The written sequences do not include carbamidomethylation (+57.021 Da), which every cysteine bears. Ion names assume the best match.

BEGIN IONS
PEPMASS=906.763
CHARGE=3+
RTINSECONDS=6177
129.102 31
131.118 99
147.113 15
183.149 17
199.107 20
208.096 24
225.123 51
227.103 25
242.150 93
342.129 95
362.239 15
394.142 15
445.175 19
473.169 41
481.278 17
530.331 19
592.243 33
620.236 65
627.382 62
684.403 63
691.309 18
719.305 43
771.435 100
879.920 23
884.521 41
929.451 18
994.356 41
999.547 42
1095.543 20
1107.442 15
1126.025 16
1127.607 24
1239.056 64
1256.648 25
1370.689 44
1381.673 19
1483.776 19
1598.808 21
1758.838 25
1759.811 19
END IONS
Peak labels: 129.102 = y(1)-18, 147.113 = y(1), 199.107 = int PE-28, 225.123 = b(2)-17, 227.103 = int PE, 242.150 = b(2), 342.129 = int PED, 362.239 = y(3), 394.142 = int DMF, 473.169 = int PEDM, 481.278 = int PPASK, 530.331 = y(5), 620.236 = int PEDMF, 627.382 = y(6), 684.403 = y(7), 719.305 = int PEDMFV, 771.435 = y(8), 879.920 = y(16)^2, 884.521 = y(9), 929.451 = y(17)^2, 999.547 = y(10), 1126.025 = y(20)^2, 1127.607 = y(11), 1256.648 = y(12), 1370.689 = y(13), 1483.776 = y(14), 1598.808 = y(15), 1758.838 = y(16)
First choice: IQPEDMFVCDINEQDISGPPASKK
Certainty: confident
Modified residues: only the fixed ones
Matched intensity: 73%
Bonds covered: 17 of 23
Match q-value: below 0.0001
Protein: Methylthioribulose-1-phosphate dehydratase (Apip, Q9WVQ5)
Precursor neutral mass: 2717.267 Da

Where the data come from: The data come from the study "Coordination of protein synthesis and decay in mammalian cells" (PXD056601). Species sampled: Mus musculus. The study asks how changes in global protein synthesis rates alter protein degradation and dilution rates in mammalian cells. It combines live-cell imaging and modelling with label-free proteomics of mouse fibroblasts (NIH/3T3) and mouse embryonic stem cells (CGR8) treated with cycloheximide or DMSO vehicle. The protease used was trypsin. Which instrument and fragmentation? Orbitrap Exploris 480 and HCD.